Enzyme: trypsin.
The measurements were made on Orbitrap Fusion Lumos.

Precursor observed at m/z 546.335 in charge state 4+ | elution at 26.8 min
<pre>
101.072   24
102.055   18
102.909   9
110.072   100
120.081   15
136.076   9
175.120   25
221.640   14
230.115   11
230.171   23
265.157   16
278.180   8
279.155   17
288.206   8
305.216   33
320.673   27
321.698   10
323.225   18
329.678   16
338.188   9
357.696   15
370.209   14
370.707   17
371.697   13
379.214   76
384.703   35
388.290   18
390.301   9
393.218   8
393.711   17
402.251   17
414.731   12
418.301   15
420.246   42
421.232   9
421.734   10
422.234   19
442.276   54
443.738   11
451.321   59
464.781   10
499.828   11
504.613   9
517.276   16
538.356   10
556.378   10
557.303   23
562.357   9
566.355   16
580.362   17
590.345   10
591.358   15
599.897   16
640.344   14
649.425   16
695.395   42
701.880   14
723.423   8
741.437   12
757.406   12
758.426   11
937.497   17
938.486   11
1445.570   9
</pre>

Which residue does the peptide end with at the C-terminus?
K, lysine.

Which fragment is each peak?
451.321 (y1+), 566.355 (y2+), 499.828 (y3++), 556.378 (y4++), 599.897 (y5++), 649.425 (y6++), 420.246 (b1+), 557.303 (b2+), 279.155 (b2++), 329.678 (b3++), 393.711 (b4++), 640.344 (b3-H2O+), 320.673 (b3-H2O++), 384.703 (b4-H2O++), 101.072 (immonium Q), 110.072 (immonium H), 305.216 (intact tag)

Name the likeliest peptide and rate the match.
[TMTpro]-DHTQVVSLK[TMTpro]DK[TMTpro]
Probability correct: 99%

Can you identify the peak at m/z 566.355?
The annotation at m/z 566.355 is y2+, which stands for the last 2 residues (DK), charge 1+.